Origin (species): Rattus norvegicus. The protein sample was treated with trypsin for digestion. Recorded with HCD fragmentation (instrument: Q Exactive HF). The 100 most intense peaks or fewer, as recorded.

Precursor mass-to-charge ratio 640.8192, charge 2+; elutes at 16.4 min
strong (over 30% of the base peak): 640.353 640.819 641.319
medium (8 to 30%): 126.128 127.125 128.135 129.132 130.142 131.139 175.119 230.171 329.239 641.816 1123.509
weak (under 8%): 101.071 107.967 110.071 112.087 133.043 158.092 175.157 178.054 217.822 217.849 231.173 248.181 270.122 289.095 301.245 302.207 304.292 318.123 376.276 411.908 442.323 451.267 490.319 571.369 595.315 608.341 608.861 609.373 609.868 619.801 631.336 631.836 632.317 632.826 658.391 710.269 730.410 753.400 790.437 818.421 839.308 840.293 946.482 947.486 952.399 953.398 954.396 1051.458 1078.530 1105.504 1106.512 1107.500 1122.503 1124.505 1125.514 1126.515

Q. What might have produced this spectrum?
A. (tmt)-VIESC(cam)QC(cam)R
Match probability: 99%

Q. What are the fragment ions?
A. 101.071 is imm. Q | 112.087 is imm. R-17 | 126.128 is reporter ion | 127.125 is reporter ion | 128.135 is reporter ion | 129.132 is reporter ion | 130.142 is reporter ion | 131.139 is reporter ion | 133.043 is imm. C(cam) | 158.092 is y1-17 | 175.119 is y1 | 230.171 is whole tag | 231.173 is whole tag isotope | 289.095 is int(C(cam)Q) | 301.245 is a1 | 318.123 is y2-17 | 329.239 is b1 | 442.323 is b2 | 571.369 is b3 | 632.317 is precursor-17^2+ | 640.819 is precursor^2+ | 641.319 is precursor^2+ isotope | 641.816 is precursor^2+ 2nd isotope | 658.391 is b4 | 710.269 is y5 | 818.421 is b5 | 839.308 is y6 | 946.482 is b6 | 947.486 is b6 isotope | 952.399 is y7 | 953.398 is y7 isotope | 954.396 is y7 2nd isotope | 1106.512 is b7